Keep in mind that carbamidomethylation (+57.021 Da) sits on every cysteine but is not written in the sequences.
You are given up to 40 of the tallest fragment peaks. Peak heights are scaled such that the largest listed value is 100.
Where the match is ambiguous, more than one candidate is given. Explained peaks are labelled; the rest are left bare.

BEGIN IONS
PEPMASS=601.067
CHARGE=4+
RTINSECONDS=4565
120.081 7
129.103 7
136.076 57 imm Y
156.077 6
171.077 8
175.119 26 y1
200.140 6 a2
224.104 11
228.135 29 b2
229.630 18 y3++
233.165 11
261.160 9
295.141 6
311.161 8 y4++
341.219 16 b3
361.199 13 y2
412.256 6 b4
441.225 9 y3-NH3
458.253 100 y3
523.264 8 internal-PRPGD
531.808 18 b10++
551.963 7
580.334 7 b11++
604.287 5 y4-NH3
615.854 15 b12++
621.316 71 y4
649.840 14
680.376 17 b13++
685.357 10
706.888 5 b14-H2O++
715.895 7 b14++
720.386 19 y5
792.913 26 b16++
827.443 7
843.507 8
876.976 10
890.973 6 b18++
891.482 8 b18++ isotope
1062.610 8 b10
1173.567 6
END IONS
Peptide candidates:
* INLAKPRPGDPAEAN(-nh3)GPVYPWR (moderate)
Neutral mass: 2400.239 Da

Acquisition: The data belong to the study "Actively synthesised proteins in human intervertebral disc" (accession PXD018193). The origin of the sample is Homo sapiens. Sample details: material: annulus fibrosus; clinical group: adolescent idiopathic scoliosis (young, non-degenerated); treatment: ex vivo explant culture with heavy arginine and lysine in hypoxia (1% oxygen); time: 7 days; medium: arginine- and lysine-free alpha-MEM with 10% dialysed FBS, Arg6 and Lys4. The sample was digested using trypsin. Mass spectrometer: Orbitrap Fusion Lumos. Fragmentation method: HCD.